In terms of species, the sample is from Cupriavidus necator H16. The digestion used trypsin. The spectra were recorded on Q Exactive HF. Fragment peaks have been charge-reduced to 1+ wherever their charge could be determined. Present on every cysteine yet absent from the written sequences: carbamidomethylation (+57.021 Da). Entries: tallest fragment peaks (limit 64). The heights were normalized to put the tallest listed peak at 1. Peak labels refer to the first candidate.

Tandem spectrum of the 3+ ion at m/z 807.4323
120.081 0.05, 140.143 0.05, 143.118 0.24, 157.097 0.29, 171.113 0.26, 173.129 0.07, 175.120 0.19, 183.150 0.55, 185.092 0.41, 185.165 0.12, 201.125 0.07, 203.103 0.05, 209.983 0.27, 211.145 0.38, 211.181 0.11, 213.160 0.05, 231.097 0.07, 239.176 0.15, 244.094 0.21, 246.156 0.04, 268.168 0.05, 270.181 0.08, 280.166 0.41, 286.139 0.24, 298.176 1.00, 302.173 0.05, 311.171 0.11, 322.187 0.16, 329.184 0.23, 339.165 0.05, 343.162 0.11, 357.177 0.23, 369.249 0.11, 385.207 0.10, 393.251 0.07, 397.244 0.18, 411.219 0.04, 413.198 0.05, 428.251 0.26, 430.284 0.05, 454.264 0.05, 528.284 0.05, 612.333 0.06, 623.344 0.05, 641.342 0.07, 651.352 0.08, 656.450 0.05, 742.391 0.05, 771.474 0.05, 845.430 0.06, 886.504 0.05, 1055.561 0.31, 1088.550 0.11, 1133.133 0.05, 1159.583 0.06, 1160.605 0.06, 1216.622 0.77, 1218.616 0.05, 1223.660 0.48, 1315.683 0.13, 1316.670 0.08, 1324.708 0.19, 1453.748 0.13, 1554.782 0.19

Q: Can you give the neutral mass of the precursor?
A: Using (m/z − 1.00728) × 3, the mass is 2419.275 Da.

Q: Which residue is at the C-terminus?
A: Arginine, written R.

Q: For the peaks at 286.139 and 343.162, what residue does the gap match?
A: Observed difference: 57.023. Matching residue: glycine (G). Residue mass: 57.021.

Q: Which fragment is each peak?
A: 120.081: immonium F, 143.118: a2, 171.113: b2, 175.120: y1, 244.094: internal ADG, 268.168: internal GLP, 280.166: internal PLS-H2O, 286.139: b3, 298.176: internal PLS, 302.173: internal SIT, 322.187: y2, 343.162: b4, 357.177: internal ADGL, 528.284: y9 2+, 612.333: y11 2+, 651.352: y5, 845.430: y7, 1055.561: y9, 1223.660: y11, 1324.708: y12, 1453.748: y13, 1554.782: y14

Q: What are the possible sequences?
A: VADGLPLSITETPAPLGHSIEFR (near certain)